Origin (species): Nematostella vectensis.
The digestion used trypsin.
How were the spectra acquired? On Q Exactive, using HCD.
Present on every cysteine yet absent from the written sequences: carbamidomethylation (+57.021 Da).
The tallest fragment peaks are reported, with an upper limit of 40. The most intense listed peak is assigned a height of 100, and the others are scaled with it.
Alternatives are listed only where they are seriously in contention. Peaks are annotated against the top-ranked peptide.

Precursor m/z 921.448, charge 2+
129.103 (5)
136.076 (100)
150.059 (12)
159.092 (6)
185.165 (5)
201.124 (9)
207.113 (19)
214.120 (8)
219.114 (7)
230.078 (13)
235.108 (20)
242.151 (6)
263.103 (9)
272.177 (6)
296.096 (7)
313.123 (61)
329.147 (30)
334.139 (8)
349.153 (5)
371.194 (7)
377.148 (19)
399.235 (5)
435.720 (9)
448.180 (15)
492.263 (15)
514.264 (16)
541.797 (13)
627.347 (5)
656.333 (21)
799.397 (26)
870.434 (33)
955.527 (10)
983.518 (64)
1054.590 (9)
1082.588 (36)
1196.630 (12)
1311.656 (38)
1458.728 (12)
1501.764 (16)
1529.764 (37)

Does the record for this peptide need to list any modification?
Modifications to report: none.

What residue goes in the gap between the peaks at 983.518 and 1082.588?
Measured gap 99.070 versus residue mass 99.068: a match to valine (V).

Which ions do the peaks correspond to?
150.059,y1
313.123,y2
399.235,b3
514.264,b4
627.347,b5
799.397,b7
870.434,b8
435.720,b8 2+
983.518,b9
492.263,b9 2+
1082.588,b10
541.797,b10 2+
1196.630,b11
1311.656,b12
656.333,b12 2+
1458.728,b13
1529.764,b14
955.527,a9
1054.590,a10
1501.764,a14
207.113,internal AY-CO
214.120,internal VN
219.114,internal FA
230.078,internal ND
235.108,internal AY
263.103,internal DF
329.147,internal VND
334.139,internal DFA
377.148,internal NDF
448.180,internal NDFA
136.076,Imm-Y

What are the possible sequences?
#1 RLEDLGDAIVNDFAYM: 99%